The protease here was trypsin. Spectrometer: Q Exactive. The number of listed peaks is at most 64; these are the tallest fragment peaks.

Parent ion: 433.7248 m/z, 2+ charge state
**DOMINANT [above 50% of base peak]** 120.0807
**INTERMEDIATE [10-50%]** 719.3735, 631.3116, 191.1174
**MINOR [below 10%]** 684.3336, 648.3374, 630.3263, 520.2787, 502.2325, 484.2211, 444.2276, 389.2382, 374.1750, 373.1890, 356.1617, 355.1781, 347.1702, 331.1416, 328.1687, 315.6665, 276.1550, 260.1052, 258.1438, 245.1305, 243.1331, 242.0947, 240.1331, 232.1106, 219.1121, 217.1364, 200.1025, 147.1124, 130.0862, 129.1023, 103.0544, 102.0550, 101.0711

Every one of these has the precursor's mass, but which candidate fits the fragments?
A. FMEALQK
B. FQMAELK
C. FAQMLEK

Chosen: C (FAQMLEK). b and y ions matched in the spectrum: 2 for A, 3 for B and 8 for C.

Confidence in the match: almost certain, 99%
Assigned peaks: 101.0711 -> Imm-Q; 102.0550 -> Imm-E; 120.0807 -> Imm-F; 129.1023 -> y1-H2O; 130.0862 -> y1-NH3; 147.1124 -> y1; 191.1174 -> a2; 200.1025 -> internal AQ; 217.1364 -> internal ML-CO; 219.1121 -> b2; 232.1106 -> internal QM-CO; 243.1331 -> internal LE; 245.1305 -> internal ML; 258.1438 -> y2-H2O; 260.1052 -> internal QM; 276.1550 -> y2; 315.6665 -> y5-H2O 2+; 331.1416 -> internal AQM; 347.1702 -> b3; 356.1617 -> internal MLE-H2O; 373.1890 -> internal QML; 374.1750 -> internal MLE; 389.2382 -> y3; 444.2276 -> internal AQML; 502.2325 -> internal QMLE; 520.2787 -> y4; 630.3263 -> y5-H2O; 631.3116 -> y5-NH3; 648.3374 -> y5; 719.3735 -> y6